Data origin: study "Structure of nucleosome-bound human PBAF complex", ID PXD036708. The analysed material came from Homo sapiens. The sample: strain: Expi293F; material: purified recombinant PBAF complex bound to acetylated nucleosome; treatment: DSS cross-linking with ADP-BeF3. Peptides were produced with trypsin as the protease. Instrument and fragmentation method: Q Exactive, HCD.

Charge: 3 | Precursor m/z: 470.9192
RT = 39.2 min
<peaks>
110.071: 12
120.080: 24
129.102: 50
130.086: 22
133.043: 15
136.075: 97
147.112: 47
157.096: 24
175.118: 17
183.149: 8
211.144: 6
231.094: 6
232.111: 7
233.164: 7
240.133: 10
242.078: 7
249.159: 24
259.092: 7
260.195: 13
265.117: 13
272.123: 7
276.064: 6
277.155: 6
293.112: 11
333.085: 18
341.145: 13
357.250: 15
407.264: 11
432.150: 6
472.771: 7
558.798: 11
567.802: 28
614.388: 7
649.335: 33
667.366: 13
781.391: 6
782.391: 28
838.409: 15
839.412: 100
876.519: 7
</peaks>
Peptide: LYEEYVEKPLK - firm
Calculated mass: 1409.7442 Da; Precursor mass error: -6.0 ppm; Share of listed intensity explained: 53%; Cleavages seen: 7 of 10; Source protein: Bromodomain-containing protein 7 (BRD7, Q9NPI1); Order not shown by the fragments: Y5-V6, E7-K8
Peak labels: y1-H2O (129.10), y1-NH3 (130.09), imm(Y) (136.08), y1 (147.11), internal-PL-CO (183.15), internal-PL (211.14), a2 (249.16), internal-EE (259.09), y2 (260.20), internal-YE-CO (265.12), b2 (277.16), internal-YE (293.11), y3 (357.25), y9-H2O²⁺ (558.80), y9²⁺ (567.80), y5 (614.39), y10²⁺ (649.34), y7 (876.52)